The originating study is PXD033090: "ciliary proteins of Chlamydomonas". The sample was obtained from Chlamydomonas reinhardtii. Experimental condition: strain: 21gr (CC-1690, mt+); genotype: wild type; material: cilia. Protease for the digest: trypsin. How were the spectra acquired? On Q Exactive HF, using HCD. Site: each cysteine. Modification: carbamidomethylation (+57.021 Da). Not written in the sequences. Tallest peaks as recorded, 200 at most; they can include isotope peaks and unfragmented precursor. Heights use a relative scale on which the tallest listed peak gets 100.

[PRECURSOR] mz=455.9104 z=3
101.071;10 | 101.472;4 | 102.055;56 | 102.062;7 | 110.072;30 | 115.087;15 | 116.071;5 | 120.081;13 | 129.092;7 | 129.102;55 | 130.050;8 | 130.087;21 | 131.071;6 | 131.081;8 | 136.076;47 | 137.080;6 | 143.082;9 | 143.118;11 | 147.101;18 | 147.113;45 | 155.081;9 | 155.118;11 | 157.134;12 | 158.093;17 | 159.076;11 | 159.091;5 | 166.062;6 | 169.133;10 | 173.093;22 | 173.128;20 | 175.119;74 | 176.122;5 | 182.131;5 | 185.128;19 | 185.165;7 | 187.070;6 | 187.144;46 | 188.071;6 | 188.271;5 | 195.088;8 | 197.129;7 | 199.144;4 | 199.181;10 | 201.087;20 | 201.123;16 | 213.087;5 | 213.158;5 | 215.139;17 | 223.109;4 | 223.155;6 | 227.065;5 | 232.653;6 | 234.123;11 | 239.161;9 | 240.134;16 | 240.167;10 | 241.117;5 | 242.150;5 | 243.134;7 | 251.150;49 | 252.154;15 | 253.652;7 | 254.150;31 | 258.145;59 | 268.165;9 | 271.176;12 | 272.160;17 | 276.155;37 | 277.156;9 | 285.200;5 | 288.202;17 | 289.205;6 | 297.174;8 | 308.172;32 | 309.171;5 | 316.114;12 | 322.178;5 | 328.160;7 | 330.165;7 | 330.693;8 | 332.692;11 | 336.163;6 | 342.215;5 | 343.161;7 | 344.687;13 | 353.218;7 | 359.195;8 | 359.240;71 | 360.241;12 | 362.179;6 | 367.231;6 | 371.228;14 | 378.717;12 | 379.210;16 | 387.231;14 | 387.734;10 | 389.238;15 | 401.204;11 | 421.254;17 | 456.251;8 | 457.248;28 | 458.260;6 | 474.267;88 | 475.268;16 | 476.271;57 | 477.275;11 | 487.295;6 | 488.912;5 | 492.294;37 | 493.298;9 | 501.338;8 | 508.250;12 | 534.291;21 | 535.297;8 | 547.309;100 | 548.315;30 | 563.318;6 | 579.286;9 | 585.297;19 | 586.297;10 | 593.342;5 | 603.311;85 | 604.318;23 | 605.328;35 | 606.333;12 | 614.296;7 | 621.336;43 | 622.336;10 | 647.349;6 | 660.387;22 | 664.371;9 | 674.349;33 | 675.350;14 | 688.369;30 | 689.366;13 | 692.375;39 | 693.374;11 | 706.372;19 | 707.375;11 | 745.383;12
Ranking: {"LHGLAEAAEDALR": "99%"}
Modifications: none; Formula: C58H96N18O20; Calculated monoisotopic mass: 1364.7048 Da; Mass error: +3.3 ppm; Share of listed intensity explained: 38%; Neutral mass: 1364.709 Da
Interpreted peaks: y1 +R (175.119); y2 +L (288.202); y3 +A (359.240); y4 +D (474.267); y5 +E (603.311); y6 +A (674.349); y7 +A (745.383); b2 +LH (251.150); b3 +G (308.172); b4 +L (421.254); b5 +A (492.294); b6 +E (621.336); b7 +A (692.375); y1-17 (158.093); y2-17 (271.176); y3-17 (342.215); y5-18 (585.297); a2 (223.155); a6 (593.342); int(GLA) (242.150); int(AED) (316.114); int(AEAA) (343.161); int(HGLA) (379.210); Imm-E (102.055); Imm-H (110.072); y1 13C (176.122); b2 13C (252.154); y2 13C (289.205); y3 13C (360.241); y4 13C (475.268); b5 13C (493.298); y5-18 13C (586.297); y5 13C (604.318); b6 13C (622.336); y6 13C (675.350); b7 13C (693.374)
Likely interfering peptide: KELYATIASLEK/3 at m/z 455.93, with y1 (147.113); b2 (258.145); y2 (276.155); b3 (371.228); y3 (389.238); y4 (476.271); b4 (534.291); y5 (547.309); b5 (605.328); b6 (706.372)